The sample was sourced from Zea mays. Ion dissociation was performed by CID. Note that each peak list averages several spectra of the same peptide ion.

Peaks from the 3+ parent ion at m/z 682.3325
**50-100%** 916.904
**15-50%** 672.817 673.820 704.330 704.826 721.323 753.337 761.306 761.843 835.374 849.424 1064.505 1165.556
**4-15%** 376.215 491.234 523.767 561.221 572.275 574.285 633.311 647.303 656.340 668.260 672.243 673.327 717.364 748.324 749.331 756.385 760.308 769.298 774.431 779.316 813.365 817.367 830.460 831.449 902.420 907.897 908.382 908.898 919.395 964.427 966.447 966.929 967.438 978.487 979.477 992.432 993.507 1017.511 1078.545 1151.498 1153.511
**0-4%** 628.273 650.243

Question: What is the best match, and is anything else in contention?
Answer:
* LVYFDNGATSQKPC[Carbamidomethyl]SVMK (very high)

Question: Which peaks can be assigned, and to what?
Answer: 721.323 y6, 849.424 y7, 1064.505 y9, 1165.556 y10, 647.303 y12(2+), 704.330 y13(2+), 761.843 y14(2+), 835.374 y15(2+), 916.904 y16(2+), 966.447 y17(2+), 376.215 b3, 574.285 y10-H2O(2+), 753.337 y14-NH3(2+), 907.897 y16-H2O(2+), 908.382 y16-NH3(2+), 964.427 b9-NH3, 704.826 y13(2+) 13C, 908.898 y16-NH3(2+) 13C